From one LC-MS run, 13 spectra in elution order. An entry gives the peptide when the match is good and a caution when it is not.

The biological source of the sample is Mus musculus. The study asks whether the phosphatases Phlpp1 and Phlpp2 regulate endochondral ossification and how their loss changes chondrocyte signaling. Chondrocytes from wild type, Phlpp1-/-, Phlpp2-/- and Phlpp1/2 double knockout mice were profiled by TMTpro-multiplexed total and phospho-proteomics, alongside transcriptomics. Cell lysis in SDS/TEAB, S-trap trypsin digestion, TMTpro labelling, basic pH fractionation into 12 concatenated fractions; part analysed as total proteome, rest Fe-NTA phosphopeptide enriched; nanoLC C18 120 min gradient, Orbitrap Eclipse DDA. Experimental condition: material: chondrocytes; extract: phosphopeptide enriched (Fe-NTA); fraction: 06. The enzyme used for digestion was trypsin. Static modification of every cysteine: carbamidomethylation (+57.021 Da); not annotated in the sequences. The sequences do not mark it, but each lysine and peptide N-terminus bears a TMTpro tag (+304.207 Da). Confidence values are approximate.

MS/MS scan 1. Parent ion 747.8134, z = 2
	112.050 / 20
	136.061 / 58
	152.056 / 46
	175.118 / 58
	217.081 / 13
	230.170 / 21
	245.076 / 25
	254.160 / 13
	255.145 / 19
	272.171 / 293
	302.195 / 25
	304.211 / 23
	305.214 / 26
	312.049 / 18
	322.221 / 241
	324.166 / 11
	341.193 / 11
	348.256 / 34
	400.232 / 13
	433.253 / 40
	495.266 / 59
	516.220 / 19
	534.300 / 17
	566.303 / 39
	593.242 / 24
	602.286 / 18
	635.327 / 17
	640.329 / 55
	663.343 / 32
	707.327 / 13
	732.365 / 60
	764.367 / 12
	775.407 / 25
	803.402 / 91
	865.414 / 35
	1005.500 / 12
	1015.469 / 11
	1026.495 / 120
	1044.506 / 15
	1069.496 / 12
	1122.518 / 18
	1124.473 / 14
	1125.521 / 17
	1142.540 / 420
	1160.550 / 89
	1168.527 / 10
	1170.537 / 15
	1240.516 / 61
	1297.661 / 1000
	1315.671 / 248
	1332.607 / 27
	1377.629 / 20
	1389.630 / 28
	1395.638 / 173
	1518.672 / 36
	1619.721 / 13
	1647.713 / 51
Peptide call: ET[Phospho]ESAPGS[Phospho]PR - weak, 45%; or ETES[Phospho]APGS[Phospho]PR - weak, 45%
Measured neutral mass: 1493.612 Da
Fragment annotation for the first candidate:
m/z 175.118: y(1)
m/z 254.160: y(2)-18
m/z 255.145: y(2)-17
m/z 272.171: y(2)
m/z 305.214: tag ion
m/z 341.193: y(3)-98
m/z 495.266: y(5)-98
m/z 566.303: y(6)-98
m/z 593.242: y(5)

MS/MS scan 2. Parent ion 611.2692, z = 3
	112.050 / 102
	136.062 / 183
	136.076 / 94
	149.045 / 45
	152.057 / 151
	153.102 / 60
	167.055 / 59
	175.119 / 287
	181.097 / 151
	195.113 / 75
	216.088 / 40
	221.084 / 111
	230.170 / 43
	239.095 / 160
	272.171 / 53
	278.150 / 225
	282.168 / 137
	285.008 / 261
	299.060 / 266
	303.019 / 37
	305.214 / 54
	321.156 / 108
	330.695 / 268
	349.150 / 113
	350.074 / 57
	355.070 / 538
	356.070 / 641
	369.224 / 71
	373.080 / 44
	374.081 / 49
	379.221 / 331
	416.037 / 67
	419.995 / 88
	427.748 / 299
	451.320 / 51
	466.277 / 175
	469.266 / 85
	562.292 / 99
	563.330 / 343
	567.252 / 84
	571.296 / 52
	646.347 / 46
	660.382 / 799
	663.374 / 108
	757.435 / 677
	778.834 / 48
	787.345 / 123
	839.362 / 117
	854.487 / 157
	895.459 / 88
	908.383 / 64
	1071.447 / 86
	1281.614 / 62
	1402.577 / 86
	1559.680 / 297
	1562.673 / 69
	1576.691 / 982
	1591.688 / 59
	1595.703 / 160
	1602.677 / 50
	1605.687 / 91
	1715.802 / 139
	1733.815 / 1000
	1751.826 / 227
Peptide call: SRDYS[Phospho]GSQGGYDR - strong, 85%; or SRDYSGS[Phospho]QGGYDR - very weak, 5%
PTMs: phosphorylation on S5 | Intensity explained: 12% | Cleavages seen: 4 of 12 | Measured neutral mass: 1830.786 Da
Fragment annotation for the first candidate:
m/z 136.076: imm Y
m/z 175.119: y(1)
m/z 305.214: tag ion
m/z 567.252: y(5)
m/z 646.347: b(3)-17
m/z 663.374: b(3)
m/z 839.362: y(8)
m/z 895.459: b(5)-98
m/z 908.383: y(9)-98
m/z 1071.447: y(10)-98
m/z 1281.614: b(10)-98
m/z 1559.680: b(12)-98

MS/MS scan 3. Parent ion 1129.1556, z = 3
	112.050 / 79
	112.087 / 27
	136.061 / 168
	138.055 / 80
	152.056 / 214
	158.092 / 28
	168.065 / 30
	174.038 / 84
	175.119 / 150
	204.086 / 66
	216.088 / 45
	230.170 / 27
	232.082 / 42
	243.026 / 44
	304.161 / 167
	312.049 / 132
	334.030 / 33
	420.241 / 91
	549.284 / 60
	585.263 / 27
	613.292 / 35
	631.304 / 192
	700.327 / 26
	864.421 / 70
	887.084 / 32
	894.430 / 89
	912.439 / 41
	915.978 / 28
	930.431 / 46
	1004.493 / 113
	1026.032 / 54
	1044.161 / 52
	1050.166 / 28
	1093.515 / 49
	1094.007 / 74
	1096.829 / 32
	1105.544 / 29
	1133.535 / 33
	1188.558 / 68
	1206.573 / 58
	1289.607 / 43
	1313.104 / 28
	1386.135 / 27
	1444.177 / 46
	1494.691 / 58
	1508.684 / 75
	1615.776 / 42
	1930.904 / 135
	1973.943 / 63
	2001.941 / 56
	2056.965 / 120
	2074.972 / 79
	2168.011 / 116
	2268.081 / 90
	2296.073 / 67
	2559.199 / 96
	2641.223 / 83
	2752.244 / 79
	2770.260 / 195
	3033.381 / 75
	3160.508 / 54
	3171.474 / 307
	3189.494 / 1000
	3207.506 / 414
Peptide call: DEPSRDEPS[Phospho]QEAERAPSQPPS[Phospho]PTEER - weak, 55%; or DEPSRDEPSQEAERAPS[Phospho]QPPS[Phospho]PTEER - very weak, 30%; or anything else - very weak, 15%
Measured neutral mass: 3384.445 Da
Fragment annotation for the first candidate:
m/z 112.087: imm R-17
m/z 158.092: y(1)-17
m/z 175.119: y(1)
m/z 304.161: y(2)
m/z 420.241: b(1)
m/z 549.284: b(2)
m/z 585.263: internal PSRDE
m/z 613.292: y(5)-18
m/z 631.304: y(5)
m/z 700.327: y(6)-98
m/z 894.430: y(8)-98
m/z 1004.493: b(6)
m/z 1105.544: a(7)
m/z 1133.535: b(7)
m/z 1206.573: y(11)-98
m/z 2168.011: b(17)-98
m/z 2296.073: b(18)-98

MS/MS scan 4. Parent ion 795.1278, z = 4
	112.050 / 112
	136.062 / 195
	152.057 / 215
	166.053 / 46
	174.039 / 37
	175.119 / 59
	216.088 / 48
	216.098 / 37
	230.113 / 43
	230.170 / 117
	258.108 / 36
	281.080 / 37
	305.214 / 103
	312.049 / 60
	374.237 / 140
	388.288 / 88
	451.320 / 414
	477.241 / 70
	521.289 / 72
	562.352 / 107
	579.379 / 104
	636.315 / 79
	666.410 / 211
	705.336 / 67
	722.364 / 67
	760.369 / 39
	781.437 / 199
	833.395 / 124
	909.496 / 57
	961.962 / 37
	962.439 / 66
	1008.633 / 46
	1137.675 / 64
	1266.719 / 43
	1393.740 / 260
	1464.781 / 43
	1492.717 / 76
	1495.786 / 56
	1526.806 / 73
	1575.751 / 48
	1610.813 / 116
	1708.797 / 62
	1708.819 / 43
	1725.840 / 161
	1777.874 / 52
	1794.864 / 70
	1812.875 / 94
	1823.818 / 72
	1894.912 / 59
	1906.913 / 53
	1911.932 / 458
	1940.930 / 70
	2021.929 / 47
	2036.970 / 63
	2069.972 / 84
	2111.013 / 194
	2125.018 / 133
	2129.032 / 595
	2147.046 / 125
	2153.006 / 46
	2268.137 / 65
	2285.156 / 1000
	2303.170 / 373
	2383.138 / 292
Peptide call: TDDS[Phospho]QEKTDDSQETQDSQK - very strong, 99%
PTMs: phosphorylation on S4 | Intensity explained: 30% | Cleavages seen: 10 of 18 | Measured neutral mass: 3176.482 Da
Fragment annotation:
m/z 305.214: tag ion
m/z 451.320: y(1)
m/z 521.289: b(2)
m/z 562.352: y(2)-17
m/z 579.379: y(2)
m/z 636.315: b(3)
m/z 666.410: y(3)
m/z 705.336: b(4)-98
m/z 781.437: y(4)
m/z 833.395: b(5)-98
m/z 909.496: y(5)
m/z 962.439: b(6)-98
m/z 1492.717: b(7)
m/z 1495.786: b(8)-98
m/z 1575.751: b(8)-18
m/z 1610.813: b(9)-98
m/z 1708.797: b(9)
m/z 1725.840: b(10)-98
m/z 1812.875: b(11)-98
m/z 1823.818: b(10)
m/z 1940.930: b(12)-98
m/z 2069.972: b(13)-98

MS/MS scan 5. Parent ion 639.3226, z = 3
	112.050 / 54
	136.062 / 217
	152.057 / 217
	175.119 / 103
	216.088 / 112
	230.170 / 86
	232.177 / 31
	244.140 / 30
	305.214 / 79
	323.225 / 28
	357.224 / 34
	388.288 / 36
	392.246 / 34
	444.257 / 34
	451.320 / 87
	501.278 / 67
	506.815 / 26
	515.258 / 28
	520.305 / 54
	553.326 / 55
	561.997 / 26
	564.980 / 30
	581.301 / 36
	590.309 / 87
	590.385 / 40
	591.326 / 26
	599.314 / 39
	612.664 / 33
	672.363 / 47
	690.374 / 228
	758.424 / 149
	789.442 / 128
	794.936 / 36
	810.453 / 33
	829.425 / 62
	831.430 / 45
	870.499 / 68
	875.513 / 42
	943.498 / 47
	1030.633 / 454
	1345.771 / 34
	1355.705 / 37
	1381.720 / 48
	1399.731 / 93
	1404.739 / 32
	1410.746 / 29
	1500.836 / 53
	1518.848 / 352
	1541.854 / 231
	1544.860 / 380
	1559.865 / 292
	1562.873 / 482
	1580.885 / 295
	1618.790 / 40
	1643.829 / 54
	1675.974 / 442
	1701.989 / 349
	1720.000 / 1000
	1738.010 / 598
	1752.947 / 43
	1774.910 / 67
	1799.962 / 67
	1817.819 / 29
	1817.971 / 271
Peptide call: SQTS[Phospho]PKGSLS[Phospho]R - moderate, 80%; or anything else - very weak, 20%
Measured neutral mass: 1914.946 Da
Fragment annotation:
m/z 175.119: y(1)
m/z 244.140: y(2)-98
m/z 305.214: tag ion
m/z 357.224: y(3)-98
m/z 392.246: b(1)
m/z 444.257: y(4)-98
m/z 501.278: y(5)-98
m/z 520.305: b(2)
m/z 599.314: y(8)-98^2
m/z 690.374: b(4)-98
m/z 1030.633: y(7)-98

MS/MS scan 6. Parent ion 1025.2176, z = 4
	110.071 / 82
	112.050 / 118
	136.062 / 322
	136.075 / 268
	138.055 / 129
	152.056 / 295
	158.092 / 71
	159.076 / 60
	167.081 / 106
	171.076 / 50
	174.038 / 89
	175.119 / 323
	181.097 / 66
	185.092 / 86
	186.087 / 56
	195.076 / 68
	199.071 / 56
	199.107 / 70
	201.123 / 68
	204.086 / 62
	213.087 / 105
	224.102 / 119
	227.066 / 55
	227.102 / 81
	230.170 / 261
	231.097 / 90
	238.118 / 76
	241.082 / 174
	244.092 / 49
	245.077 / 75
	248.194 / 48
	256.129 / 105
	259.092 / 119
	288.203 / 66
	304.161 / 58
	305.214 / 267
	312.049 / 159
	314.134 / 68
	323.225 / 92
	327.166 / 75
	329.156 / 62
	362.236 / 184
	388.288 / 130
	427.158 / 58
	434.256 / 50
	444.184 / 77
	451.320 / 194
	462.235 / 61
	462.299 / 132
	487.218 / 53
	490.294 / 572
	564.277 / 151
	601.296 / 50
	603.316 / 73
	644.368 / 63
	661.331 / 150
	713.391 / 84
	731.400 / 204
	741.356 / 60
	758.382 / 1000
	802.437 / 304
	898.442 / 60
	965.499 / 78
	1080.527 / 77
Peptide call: GQPGSAYDGTGQPSAAYLSM[Oxidation]SQGAVANANS[Phospho]TPPPYER - very weak, 25%; or GQPGSAYDGTGQPSAAYLSM[Oxidation]SQGAVANANST[Phospho]PPPYER - very weak, 25%; or GQPGSAYDGTGQPS[Phospho]AAYLSM[Oxidation]SQGAVANANSTPPPYER - very weak, 10%; or GQPGSAYDGTGQPSAAYLS[Phospho]M[Oxidation]SQGAVANANSTPPPYER - very weak, 10%; or anything else - very weak, 30%
Measured neutral mass: 4096.841 Da
Fragment annotation for the first candidate:
m/z 136.075: imm Y
m/z 158.092: y(1)-17
m/z 159.076: internal SA
m/z 167.081: internal PS-18
m/z 175.119: y(1)
m/z 181.097: internal TP-18
m/z 185.092: internal PS
m/z 186.087: internal GQ
m/z 199.107: internal TP
m/z 201.123: internal LS
m/z 238.118: internal PSA-18
m/z 256.129: internal PSA
m/z 304.161: y(2)
m/z 305.214: tag ion
m/z 327.166: internal PSAA
m/z 362.236: b(1)
m/z 462.299: a(2)
m/z 487.218: internal PPYE
m/z 490.294: b(2)
m/z 564.277: y(4)
m/z 603.316: internal PSAAYL
m/z 644.368: b(4)
m/z 661.331: y(5)
m/z 713.391: b(5)-18
m/z 731.400: b(5)
m/z 741.356: y(6)-17
m/z 758.382: y(6)
m/z 802.437: b(6)
m/z 965.499: b(7)
m/z 1080.527: b(8)

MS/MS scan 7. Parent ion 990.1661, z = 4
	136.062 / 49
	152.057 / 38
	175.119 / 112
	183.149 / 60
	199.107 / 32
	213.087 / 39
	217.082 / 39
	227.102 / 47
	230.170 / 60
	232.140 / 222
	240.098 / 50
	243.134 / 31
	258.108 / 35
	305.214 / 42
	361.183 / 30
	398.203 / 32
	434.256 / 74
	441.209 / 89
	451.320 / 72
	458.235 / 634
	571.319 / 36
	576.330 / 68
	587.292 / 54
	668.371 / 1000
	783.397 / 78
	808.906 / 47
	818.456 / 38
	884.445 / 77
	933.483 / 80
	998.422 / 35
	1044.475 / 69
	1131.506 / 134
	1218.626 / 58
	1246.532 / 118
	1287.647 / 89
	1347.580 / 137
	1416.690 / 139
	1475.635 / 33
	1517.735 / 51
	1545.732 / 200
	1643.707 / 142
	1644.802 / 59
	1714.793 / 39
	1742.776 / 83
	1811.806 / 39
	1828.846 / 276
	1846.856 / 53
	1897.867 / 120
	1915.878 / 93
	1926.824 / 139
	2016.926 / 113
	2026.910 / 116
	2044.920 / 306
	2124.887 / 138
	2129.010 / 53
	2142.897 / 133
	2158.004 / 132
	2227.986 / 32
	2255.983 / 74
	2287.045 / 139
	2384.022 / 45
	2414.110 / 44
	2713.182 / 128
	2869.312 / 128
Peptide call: EAALEDRES[Phospho]EEVS[Phospho]DSELEQTDSCTDPLPEGR - weak, 55%; or EAALEDRES[Phospho]EEVSDS[Phospho]ELEQTDSCTDPLPEGR - weak, 40%
Measured neutral mass: 3956.635 Da
Fragment annotation for the first candidate:
m/z 175.119: y(1)
m/z 199.107: internal PE-28
m/z 213.087: internal DP
m/z 217.082: internal SE
m/z 227.102: internal PE
m/z 232.140: y(2)
m/z 240.098: internal EQ-18
m/z 243.134: internal LE
m/z 258.108: internal EQ
m/z 305.214: tag ion
m/z 361.183: y(3)
m/z 434.256: b(1)
m/z 441.209: y(4)-17
m/z 458.235: y(4)
m/z 571.319: y(5)
m/z 576.330: b(3)
m/z 668.371: y(6)
m/z 783.397: y(7)
m/z 818.456: b(5)
m/z 884.445: y(8)
m/z 933.483: b(6)
m/z 1044.475: y(9)
m/z 1131.506: y(10)
m/z 1218.626: b(8)
m/z 1246.532: y(11)
m/z 1287.647: b(9)-98
m/z 1347.580: y(12)
m/z 1416.690: b(10)-98
m/z 1475.635: y(13)
m/z 1545.732: b(11)-98
m/z 1643.707: b(11)
m/z 1644.802: b(12)-98
m/z 1742.776: b(12)
m/z 1811.806: b(13)-98
m/z 1926.824: b(14)-98
m/z 2142.897: b(16)-98
m/z 2255.983: b(17)-98

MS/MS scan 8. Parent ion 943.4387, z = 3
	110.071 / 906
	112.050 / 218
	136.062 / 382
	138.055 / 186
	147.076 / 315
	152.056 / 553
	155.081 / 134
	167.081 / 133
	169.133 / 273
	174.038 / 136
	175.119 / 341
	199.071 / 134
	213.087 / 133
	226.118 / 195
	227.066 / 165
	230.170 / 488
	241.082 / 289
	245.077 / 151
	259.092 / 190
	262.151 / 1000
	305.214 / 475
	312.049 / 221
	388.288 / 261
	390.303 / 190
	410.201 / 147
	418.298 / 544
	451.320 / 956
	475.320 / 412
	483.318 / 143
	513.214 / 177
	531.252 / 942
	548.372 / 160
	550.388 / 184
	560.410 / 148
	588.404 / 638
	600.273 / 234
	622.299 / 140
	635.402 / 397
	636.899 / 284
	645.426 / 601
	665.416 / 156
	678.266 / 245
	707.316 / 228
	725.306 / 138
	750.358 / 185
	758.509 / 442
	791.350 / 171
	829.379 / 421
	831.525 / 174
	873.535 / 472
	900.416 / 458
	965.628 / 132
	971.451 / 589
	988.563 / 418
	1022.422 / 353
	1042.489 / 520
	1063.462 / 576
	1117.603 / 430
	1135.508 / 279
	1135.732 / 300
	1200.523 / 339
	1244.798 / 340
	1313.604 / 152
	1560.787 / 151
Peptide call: LGLGLDDESNNQQAAATQS[Phospho]PGDSR - very strong, 99%
PTMs: phosphorylation on S19 | Intensity explained: 46% | Cleavages seen: 12 of 23 | Measured neutral mass: 2827.294 Da
Fragment annotation:
m/z 155.081: internal PG
m/z 175.119: y(1)
m/z 227.066: internal DE-18
m/z 245.077: internal DE
m/z 262.151: y(2)
m/z 305.214: tag ion
m/z 390.303: a(1)
m/z 418.298: b(1)
m/z 475.320: b(2)
m/z 531.252: y(5)
m/z 560.410: a(3)
m/z 588.404: b(3)
m/z 600.273: y(6)-98
m/z 645.426: b(4)
m/z 758.509: b(5)
m/z 829.379: y(8)-98
m/z 873.535: b(6)
m/z 900.416: y(9)-98
m/z 971.451: y(10)-98
m/z 988.563: b(7)
m/z 1042.489: y(11)-98
m/z 1117.603: b(8)
m/z 1560.787: b(12)

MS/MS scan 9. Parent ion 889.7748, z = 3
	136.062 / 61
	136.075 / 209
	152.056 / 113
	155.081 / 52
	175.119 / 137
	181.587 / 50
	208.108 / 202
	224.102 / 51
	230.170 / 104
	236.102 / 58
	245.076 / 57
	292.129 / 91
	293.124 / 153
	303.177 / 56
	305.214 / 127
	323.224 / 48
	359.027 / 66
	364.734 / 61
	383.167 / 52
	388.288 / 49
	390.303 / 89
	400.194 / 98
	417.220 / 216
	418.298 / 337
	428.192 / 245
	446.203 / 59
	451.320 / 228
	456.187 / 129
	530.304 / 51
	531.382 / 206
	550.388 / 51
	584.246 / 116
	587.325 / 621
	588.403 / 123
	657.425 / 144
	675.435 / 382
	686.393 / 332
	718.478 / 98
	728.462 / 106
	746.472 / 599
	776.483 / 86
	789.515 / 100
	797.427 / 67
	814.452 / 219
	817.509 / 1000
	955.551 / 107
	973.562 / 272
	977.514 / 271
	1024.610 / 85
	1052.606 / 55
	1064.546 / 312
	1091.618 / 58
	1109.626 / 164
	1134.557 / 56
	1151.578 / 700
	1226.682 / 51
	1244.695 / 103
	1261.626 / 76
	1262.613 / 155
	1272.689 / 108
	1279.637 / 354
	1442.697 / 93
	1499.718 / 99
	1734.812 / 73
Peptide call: LLGSAASS[Phospho]PGYQSSYQVGINQR - moderate, 80%; or LLGSAAS[Phospho]SPGYQSSYQVGINQR - very weak, 20%
Measured neutral mass: 2666.303 Da
Fragment annotation for the first candidate:
m/z 136.075: imm Y
m/z 155.081: internal PG
m/z 175.119: y(1)
m/z 292.129: internal YQ
m/z 303.177: y(2)
m/z 305.214: tag ion
m/z 390.303: a(1)
m/z 400.194: y(3)-17
m/z 417.220: y(3)
m/z 418.298: b(1)
m/z 446.203: internal PGYQ
m/z 530.304: y(4)
m/z 531.382: b(2)
m/z 587.325: y(5)
m/z 588.403: b(3)
m/z 657.425: b(4)-18
m/z 675.435: b(4)
m/z 686.393: y(6)
m/z 718.478: a(5)
m/z 728.462: b(5)-18
m/z 746.472: b(5)
m/z 789.515: a(6)
m/z 797.427: y(7)-17
m/z 814.452: y(7)
m/z 817.509: b(6)
m/z 973.562: b(8)-98
m/z 977.514: y(8)
m/z 1064.546: y(9)
m/z 1134.557: y(10)-17
m/z 1151.578: y(10)
m/z 1261.626: y(11)-18
m/z 1262.613: y(11)-17
m/z 1279.637: y(11)
m/z 1442.697: y(12)
m/z 1499.718: y(13)

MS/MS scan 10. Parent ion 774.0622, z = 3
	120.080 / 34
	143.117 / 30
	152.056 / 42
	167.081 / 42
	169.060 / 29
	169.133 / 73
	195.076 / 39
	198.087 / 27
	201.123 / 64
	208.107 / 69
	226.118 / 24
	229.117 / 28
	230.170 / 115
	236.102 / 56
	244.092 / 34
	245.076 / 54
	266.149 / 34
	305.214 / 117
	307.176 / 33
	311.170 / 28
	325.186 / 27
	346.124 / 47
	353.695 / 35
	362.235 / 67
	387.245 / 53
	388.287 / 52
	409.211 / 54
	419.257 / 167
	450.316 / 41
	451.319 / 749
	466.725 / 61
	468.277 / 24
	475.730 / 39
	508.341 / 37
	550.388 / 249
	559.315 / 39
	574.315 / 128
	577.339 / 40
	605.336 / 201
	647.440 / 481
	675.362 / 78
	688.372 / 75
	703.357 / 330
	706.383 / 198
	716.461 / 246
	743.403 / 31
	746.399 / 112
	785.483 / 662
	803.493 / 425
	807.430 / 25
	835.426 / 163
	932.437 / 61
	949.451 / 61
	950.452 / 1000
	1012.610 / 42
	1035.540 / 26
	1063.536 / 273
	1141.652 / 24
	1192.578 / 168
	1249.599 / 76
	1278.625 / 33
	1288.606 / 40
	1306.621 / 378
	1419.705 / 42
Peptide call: NWTEDIEGGISS[Phospho]PVK - very strong, 98%
PTMs: phosphorylation on S12 | Intensity explained: 67% | Cleavages seen: 13 of 14 | Measured neutral mass: 2319.165 Da
Fragment annotation:
m/z 201.123: internal IS
m/z 229.117: internal DI
m/z 244.092: internal EGG
m/z 245.076: internal ED
m/z 305.214: tag ion
m/z 346.124: internal TED
m/z 419.257: b(1)
m/z 451.319: y(1)
m/z 550.388: y(2)
m/z 577.339: a(2)
m/z 605.336: b(2)
m/z 647.440: y(3)
m/z 688.372: b(3)-18
m/z 706.383: b(3)
m/z 716.461: y(4)-98
m/z 803.493: y(5)-98
m/z 807.430: a(4)
m/z 835.426: b(4)
m/z 932.437: b(5)-18
m/z 950.452: b(5)
m/z 1035.540: a(6)
m/z 1063.536: b(6)
m/z 1192.578: b(7)
m/z 1249.599: b(8)
m/z 1278.625: a(9)
m/z 1288.606: b(9)-18
m/z 1306.621: b(9)
m/z 1419.705: b(10)

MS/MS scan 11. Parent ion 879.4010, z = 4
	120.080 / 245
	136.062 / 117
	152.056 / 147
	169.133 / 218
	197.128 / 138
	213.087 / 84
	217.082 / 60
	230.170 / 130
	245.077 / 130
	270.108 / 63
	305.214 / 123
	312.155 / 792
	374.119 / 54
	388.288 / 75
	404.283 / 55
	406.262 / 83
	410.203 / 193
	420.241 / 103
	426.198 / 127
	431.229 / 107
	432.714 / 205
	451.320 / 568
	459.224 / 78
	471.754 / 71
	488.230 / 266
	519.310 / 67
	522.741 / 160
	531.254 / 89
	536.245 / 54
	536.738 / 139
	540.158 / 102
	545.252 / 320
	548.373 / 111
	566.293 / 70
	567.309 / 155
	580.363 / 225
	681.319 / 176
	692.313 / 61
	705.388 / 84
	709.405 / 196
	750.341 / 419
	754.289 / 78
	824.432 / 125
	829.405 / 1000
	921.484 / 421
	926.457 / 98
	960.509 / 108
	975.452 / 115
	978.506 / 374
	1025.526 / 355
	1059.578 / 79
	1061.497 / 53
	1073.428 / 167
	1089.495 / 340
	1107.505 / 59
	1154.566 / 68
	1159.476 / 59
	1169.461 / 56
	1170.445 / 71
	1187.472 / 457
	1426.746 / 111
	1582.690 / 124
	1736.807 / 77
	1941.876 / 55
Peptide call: DFFDPVES[Phospho]DEDITGVDEELGPDEEK - strong, 95%; or DFFDPVESDEDIT[Phospho]GVDEELGPDEEK - very weak, 5%
PTMs: phosphorylation on S8 | Intensity explained: 47% | Cleavages seen: 12 of 24 | Measured neutral mass: 3513.575 Da
Fragment annotation for the first candidate:
m/z 120.080: imm F
m/z 270.108: internal GPD
m/z 305.214: tag ion
m/z 312.155: internal DPV
m/z 374.119: internal DEE
m/z 420.241: b(1)
m/z 451.320: y(1)
m/z 459.224: internal FDPV
m/z 567.309: b(2)
m/z 580.363: y(2)
m/z 709.405: y(3)
m/z 824.432: y(4)
m/z 829.405: b(4)
m/z 921.484: y(5)
m/z 926.457: b(5)
m/z 978.506: y(6)
m/z 1025.526: b(6)
m/z 1154.566: b(7)
m/z 1582.690: b(11)-98

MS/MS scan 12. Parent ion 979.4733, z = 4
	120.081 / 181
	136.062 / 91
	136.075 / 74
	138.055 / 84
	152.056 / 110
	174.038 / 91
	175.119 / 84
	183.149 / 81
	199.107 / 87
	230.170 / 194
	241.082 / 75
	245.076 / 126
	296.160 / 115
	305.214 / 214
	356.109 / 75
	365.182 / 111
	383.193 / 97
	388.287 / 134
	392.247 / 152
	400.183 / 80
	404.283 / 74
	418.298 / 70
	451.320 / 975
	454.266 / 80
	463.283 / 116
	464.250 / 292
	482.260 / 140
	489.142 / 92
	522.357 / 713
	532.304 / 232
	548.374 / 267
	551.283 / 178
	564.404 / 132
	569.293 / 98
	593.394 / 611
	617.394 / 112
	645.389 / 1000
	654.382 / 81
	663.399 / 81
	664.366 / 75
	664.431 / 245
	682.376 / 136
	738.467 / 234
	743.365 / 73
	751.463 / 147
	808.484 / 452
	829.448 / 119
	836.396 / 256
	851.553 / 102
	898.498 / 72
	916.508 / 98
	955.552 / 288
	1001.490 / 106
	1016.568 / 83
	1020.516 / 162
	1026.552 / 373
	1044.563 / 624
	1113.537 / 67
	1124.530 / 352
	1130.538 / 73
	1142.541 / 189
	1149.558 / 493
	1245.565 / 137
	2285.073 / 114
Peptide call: SAS[Phospho]LPSSQPPTSVSLFGDEDEEDSLFGSAAAK - moderate, 80%; or SASLPS[Phospho]SQPPTSVSLFGDEDEEDSLFGSAAAK - very weak, 5%
Measured neutral mass: 3913.864 Da
Fragment annotation for the first candidate:
m/z 120.081: imm F
m/z 199.107: internal PT
m/z 245.076: internal DE
m/z 296.160: internal PPT
m/z 305.214: tag ion
m/z 383.193: internal PPTS
m/z 392.247: b(1)
m/z 400.183: internal PSSQ
m/z 451.320: y(1)
m/z 463.283: b(2)
m/z 482.260: internal PPTSV
m/z 522.357: y(2)
m/z 532.304: b(3)-98
m/z 569.293: internal PPTSVS
m/z 593.394: y(3)
m/z 645.389: b(4)-98
m/z 664.431: y(4)
m/z 743.365: b(4)
m/z 751.463: y(5)
m/z 808.484: y(6)
m/z 916.508: b(7)-98
m/z 955.552: y(7)
m/z 1044.563: b(8)-98
m/z 1124.530: b(8)-18
m/z 1142.541: b(8)

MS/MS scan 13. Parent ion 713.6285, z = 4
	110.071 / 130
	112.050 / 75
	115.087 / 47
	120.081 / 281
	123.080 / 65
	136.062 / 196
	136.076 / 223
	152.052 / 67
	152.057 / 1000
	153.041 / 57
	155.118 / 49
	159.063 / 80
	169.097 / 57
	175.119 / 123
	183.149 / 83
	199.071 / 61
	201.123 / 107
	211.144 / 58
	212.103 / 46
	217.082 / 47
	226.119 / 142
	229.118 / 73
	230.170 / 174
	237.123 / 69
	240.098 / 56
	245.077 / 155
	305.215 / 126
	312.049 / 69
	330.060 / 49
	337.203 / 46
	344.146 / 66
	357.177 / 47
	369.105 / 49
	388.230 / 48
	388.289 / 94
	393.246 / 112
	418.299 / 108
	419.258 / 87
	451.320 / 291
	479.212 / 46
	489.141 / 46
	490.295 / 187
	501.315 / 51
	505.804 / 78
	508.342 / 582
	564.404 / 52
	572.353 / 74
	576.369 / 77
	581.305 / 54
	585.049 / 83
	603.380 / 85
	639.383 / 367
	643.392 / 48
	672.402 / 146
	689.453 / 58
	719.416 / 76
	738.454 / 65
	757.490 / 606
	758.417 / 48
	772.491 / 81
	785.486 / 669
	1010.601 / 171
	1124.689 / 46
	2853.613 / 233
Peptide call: NAIS[Phospho]LPQLNQATYDSLVMGK - very strong, 99%
PTMs: phosphorylation on S4 | Intensity explained: 35% | Cleavages seen: 7 of 19 | Measured neutral mass: 2850.485 Da
Fragment annotation:
m/z 136.076: imm Y
m/z 305.215: tag ion
m/z 419.258: b(1)
m/z 451.320: y(1)
m/z 479.212: internal YDSL
m/z 490.295: b(2)
m/z 508.342: y(2)
m/z 581.305: internal PQLNQ
m/z 603.380: b(3)
m/z 639.383: y(3)
m/z 672.402: b(4)-98
m/z 738.454: y(4)
m/z 785.486: b(5)-98
m/z 1010.601: b(7)-98